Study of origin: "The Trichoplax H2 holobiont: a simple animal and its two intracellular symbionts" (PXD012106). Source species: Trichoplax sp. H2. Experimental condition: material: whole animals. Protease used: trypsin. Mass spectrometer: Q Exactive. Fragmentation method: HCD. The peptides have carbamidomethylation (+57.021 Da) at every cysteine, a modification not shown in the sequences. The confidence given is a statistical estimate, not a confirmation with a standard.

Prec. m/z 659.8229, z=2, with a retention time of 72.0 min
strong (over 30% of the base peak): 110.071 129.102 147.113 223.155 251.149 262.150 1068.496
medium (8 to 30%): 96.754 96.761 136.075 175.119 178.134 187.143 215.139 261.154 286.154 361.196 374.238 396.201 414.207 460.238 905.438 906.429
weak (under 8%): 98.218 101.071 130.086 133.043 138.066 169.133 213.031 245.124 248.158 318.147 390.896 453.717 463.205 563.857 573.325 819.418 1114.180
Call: HLYQLEASDSR [90%]
PTMs: none; Molecular formula: C56H87N17O20; Calculated monoisotopic mass: 1317.6313 Da; Matched intensity: 62%
Matched peaks: 251.15 [b_2]; 110.07 [immonium H]; 262.15 [y_2]; 223.16 [a_2]; 1068.50 [y_9]; 396.20 [b_3-H2O]; 136.08 [immonium Y]; 175.12 [y_1]; 905.44 [y_8]; 414.21 [b_3]; 101.07 [immonium Q]; 245.12 [y_2-NH3]